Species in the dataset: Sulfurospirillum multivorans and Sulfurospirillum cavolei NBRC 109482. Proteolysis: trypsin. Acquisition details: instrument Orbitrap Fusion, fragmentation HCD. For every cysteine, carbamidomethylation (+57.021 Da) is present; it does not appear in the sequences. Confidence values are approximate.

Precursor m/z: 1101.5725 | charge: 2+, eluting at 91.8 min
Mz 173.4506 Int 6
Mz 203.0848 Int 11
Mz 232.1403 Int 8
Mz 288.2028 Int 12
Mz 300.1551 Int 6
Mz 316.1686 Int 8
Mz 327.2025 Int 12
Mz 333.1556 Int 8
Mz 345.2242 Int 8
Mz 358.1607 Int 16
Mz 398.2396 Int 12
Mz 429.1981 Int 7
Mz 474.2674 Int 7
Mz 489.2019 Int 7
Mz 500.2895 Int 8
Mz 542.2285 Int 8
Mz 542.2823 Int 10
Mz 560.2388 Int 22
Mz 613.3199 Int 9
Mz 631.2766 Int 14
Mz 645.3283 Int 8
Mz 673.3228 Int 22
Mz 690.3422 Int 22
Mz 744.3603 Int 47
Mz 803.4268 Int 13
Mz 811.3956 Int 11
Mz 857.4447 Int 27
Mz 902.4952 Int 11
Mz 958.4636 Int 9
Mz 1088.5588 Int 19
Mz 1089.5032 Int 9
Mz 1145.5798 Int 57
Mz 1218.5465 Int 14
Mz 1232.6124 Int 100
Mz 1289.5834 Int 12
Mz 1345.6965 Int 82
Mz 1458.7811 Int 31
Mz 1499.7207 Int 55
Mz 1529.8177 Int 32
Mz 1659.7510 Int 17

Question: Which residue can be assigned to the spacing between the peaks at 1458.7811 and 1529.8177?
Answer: The observed gap, 71.0366, agrees with the residue mass of alanine (A), 71.0371.

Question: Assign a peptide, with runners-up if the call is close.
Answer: AMLEDIAIISGGEVISEELGR (0.99)

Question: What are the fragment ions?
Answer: 203.0848 [b2], 232.1403 [y2], 300.1551 [internal-DIA], 316.1686 [b3], 345.2242 [y3], 358.1607 [internal-LED], 429.1981 [internal-EDIA], 474.2674 [y4], 489.2019 [internal-MLED], 542.2285 [b5-H2O], 560.2388 [b5], 645.3283 [a6], 673.3228 [b6], 690.3422 [y6], 744.3603 [b7], 803.4268 [y7], 857.4447 [b8], 902.4952 [y8], 1088.5588 [y10], 1145.5798 [y11], 1232.6124 [y12], 1345.6965 [y13], 1458.7811 [y14], 1529.8177 [y15]

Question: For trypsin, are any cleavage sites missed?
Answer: None were missed.

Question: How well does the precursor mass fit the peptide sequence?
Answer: The theoretical m/z is 1101.5698, which gives an error of +2.5 ppm.